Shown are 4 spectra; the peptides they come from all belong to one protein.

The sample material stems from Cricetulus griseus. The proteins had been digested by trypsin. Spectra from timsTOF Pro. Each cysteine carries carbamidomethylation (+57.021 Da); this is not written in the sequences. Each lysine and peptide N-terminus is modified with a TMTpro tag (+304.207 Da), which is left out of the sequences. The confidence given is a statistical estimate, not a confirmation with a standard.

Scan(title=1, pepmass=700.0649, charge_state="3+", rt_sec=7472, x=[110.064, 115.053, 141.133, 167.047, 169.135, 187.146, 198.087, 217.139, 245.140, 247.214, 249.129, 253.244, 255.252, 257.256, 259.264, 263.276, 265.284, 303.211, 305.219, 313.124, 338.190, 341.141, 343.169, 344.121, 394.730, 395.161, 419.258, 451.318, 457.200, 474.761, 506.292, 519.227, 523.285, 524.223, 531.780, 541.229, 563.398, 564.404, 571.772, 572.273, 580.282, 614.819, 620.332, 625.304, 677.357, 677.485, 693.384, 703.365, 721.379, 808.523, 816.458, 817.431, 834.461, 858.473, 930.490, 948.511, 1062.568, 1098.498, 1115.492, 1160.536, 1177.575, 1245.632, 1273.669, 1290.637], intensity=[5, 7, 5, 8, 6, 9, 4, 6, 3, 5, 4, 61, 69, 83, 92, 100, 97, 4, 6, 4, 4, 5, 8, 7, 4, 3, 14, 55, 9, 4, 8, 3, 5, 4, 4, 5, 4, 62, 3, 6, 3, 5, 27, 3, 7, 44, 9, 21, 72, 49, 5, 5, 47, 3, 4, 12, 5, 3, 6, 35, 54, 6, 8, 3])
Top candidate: NSNTLNNDIMLIK (99%)
Peak identities:
- b4, 721.379
- y2, 564.404
- y1, 451.318
- b8, 1177.575
- y4, 808.523
- b5, 834.461
- y3, 677.485
- b8-NH3, 1160.536
- b3, 620.332
- b4-H2O, 703.365
- b1, 419.258
- b6, 948.511
- a4, 693.384
- int(LNND), 457.200
- b2, 506.292
- int(NND), 344.121
- b5-H2O, 816.458
- b5-NH3, 817.431
- b7, 1062.568
- b6-H2O, 930.490
- b9, 1290.637

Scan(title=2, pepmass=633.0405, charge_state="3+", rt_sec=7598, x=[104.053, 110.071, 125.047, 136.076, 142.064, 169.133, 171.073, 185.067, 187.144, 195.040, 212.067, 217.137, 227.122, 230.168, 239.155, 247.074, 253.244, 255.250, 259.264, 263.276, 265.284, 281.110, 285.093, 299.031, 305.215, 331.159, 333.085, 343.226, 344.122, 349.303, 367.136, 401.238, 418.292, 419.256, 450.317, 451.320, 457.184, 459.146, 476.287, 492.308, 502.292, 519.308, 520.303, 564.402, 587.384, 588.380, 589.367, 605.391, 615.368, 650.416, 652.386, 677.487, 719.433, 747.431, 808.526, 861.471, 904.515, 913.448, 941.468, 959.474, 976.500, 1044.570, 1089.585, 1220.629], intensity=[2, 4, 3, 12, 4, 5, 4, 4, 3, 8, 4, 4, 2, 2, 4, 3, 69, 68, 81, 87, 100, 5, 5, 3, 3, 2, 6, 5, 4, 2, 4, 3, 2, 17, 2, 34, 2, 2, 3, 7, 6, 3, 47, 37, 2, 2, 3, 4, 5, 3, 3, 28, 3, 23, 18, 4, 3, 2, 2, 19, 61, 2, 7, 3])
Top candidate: NTLNNDIMLIK (99%)
Peak identities:
- b6, 976.500
- b2, 520.303
- y2, 564.402
- y1, 451.320
- y3, 677.487
- b4, 747.431
- b6-NH3, 959.474
- y4, 808.526
- b1, 419.256
- a2, 492.308
- b7, 1089.585
- b2-H2O, 502.292
- a3, 605.391
- int(NND), 344.122
- b5, 861.471
- intact tag, 305.215
- b8, 1220.629
- a4, 719.433
- immonium M, 104.053

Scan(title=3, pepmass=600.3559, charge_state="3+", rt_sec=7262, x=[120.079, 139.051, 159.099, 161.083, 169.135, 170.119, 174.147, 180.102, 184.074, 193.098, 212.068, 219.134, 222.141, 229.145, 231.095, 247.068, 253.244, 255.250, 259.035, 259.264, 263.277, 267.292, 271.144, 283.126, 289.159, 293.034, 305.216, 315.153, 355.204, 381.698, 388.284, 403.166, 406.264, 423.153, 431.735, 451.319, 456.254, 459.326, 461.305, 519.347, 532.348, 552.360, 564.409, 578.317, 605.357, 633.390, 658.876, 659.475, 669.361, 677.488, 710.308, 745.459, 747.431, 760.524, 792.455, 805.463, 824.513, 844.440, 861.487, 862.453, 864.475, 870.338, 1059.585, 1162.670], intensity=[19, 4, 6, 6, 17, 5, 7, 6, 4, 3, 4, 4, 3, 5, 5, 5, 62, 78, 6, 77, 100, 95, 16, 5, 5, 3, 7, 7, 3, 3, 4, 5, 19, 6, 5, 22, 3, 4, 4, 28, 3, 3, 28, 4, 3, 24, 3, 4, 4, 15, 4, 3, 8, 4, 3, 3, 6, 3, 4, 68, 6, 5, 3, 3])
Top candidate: TLNNDIM[+15.9949]LIK (99%)
Peak identities:
- b5, 862.453
- y2, 564.409
- b2, 519.347
- b3, 633.390
- y1, 451.319
- b1, 406.264
- y3, 677.488
- b4, 747.431
- intact tag, 305.216
- y4, 824.513
- y4-CH4SO, 760.524
- y3-H2O, 659.475
- b5-H2O, 844.440

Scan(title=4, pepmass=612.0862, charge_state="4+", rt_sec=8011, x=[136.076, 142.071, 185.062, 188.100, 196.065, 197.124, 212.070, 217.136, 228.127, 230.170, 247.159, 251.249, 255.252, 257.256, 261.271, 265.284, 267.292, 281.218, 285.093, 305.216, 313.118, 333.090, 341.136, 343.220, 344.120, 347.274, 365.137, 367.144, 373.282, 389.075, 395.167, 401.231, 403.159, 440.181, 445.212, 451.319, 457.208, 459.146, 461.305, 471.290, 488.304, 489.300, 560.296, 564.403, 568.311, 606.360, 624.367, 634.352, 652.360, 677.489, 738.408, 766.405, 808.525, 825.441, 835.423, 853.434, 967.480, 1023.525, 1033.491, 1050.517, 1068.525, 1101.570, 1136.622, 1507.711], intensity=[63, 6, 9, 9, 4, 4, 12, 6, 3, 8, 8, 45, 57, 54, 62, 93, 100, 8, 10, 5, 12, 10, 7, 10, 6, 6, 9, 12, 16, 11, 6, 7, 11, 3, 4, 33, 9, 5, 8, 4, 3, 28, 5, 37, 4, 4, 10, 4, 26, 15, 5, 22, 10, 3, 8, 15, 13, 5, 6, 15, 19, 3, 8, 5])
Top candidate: PSYNSNTLNNDIMLIK (99%)
Peak identities:
- immonium Y, 136.076
- y2, 564.403
- y1, 451.319
- b2, 489.300
- b3, 652.360
- b4, 766.405
- b7, 1068.525
- y3, 677.489
- b7-H2O, 1050.517
- b5, 853.434
- b6, 967.480
- y4, 808.525
- a3, 624.367
- y5^2, 461.305
- b5-H2O, 835.423
- int(NND), 344.120
- a4, 738.408
- intact tag, 305.216
- b11-NH3, 1507.711
- b2-H2O, 471.290
- b3-H2O, 634.352
- a5, 825.441

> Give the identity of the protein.
Serine protease 1 (PRSS1, P00760, Bos taurus).

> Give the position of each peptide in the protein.
PSYNSNTLNNDIMLIK (97-112), NSNTLNNDIMLIK (100-112), NTLNNDIMLIK (102-112), TLNNDIMLIK (103-112).

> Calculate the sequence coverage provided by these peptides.
16 of 246 residues; coverage 7%.